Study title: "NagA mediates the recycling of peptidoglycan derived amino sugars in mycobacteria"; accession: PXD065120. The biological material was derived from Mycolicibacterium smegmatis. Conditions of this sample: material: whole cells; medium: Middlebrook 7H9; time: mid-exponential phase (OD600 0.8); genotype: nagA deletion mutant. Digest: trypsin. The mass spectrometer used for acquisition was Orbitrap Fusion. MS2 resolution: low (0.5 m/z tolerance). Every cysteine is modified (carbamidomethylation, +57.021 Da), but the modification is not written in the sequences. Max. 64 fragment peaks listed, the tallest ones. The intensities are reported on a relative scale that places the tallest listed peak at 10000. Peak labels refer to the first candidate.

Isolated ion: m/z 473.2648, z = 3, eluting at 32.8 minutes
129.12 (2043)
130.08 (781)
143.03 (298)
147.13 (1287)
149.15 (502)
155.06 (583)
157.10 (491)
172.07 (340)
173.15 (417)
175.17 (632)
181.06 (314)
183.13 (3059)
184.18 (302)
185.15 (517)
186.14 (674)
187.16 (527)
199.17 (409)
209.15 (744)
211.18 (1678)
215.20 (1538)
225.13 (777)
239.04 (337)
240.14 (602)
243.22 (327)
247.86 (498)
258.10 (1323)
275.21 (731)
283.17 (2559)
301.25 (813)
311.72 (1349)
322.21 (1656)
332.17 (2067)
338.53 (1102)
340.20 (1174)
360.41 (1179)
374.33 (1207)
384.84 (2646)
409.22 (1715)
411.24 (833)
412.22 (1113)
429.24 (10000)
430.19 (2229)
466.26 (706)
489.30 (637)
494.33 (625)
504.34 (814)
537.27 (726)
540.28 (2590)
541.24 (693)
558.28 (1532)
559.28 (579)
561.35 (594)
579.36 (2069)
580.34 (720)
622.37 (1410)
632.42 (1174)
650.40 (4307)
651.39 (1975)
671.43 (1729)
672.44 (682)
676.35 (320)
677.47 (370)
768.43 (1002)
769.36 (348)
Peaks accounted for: 147.13 (y1), 275.21 (y2), 332.17 (y3), 429.24 (y4), 215.20 (y4 2+), 558.28 (y5), 671.43 (y6), 768.43 (y7), 384.84 (y7 2+), 185.15 (b2), 322.21 (b3), 409.22 (b4), 579.36 (b6), 650.40 (b7), 374.33 (b8 2+), 129.12 (y1-H2O), 504.34 (b5-H2O), 561.35 (b6-H2O), 157.10 (a2), 494.33 (a5), 411.24 (y4-H2O or y8-H2O 2+), 412.22 (y4-NH3 or y12 3+), 430.19 (y4 iso1), 559.28 (y5 iso1), 580.34 (b6 iso1), 651.39 (b7 iso1), 672.44 (y6 iso1), 769.36 (y7 iso1)
Sequence: ALHSIGAPLEPGQK - 99%
Modifications: none; Formula: C63H104N18O19; Explained intensity: 60%; Backbone bonds with an ion: 11 of 13; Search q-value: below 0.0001; From protein: Phosphoenolpyruvate carboxykinase [GTP] (pckG, A0QP32); Residues: 179-192; Organism: Mycolicibacterium smegmatis; Order not fixed by the main ion series: A1-L2, I5-G6